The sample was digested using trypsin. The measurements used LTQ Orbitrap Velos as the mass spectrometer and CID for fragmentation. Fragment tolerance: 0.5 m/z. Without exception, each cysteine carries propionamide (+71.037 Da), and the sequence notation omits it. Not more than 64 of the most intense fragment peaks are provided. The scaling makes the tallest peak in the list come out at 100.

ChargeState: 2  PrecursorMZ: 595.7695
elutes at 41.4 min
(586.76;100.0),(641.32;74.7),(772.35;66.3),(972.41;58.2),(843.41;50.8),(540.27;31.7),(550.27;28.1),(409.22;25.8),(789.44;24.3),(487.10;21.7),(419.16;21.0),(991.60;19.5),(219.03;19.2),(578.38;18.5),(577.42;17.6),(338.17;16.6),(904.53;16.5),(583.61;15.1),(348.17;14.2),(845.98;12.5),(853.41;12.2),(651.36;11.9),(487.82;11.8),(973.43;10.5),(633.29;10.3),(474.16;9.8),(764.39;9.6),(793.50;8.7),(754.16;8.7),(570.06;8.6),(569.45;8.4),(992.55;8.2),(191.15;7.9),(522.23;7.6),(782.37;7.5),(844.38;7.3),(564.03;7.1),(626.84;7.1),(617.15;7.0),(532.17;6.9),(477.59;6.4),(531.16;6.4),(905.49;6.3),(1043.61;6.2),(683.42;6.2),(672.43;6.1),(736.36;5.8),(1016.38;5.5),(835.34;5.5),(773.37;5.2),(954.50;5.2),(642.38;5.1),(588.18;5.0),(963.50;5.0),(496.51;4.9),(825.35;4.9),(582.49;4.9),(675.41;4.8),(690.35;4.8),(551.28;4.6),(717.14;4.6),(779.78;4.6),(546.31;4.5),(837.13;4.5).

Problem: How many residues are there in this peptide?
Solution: Number of residues: 10.

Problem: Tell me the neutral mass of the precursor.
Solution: That works out to 1189.524 Da: (m/z − 1.00728) × 2.

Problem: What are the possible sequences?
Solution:
- FAEAMTMAYR - very high, 99%

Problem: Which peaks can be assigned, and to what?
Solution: a2 191.15, b2 219.03, y2 338.17, b3 348.17, y3 409.22, b4 419.16, b5-H2O 532.17, y4 540.27, b5 550.27, b5 M+1 551.28, precursor-H2O²⁺ 586.76, b6-H2O 633.29, y5 641.32, y5 M+1 642.38, b6 651.36, b7-H2O 764.39, y6 772.35, y6 M+1 773.37, b7 782.37, b8-H2O 835.34, y7 843.41, y7 M+1 844.38, b8 853.41, y8-H2O 954.50, y8 972.41, y8 M+1 973.43, b9 1016.38, y9 1043.61

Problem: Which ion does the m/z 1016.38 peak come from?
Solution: Peak m/z 1016.38 -> b9: the first 9 residues (FAEAMTMAY), charge 1+.

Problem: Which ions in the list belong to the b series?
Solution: b2, b3, b4, b5, b6, b7, b8 and b9.

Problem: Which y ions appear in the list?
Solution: y2, y3, y4, y5, y6, y7, y8 and y9.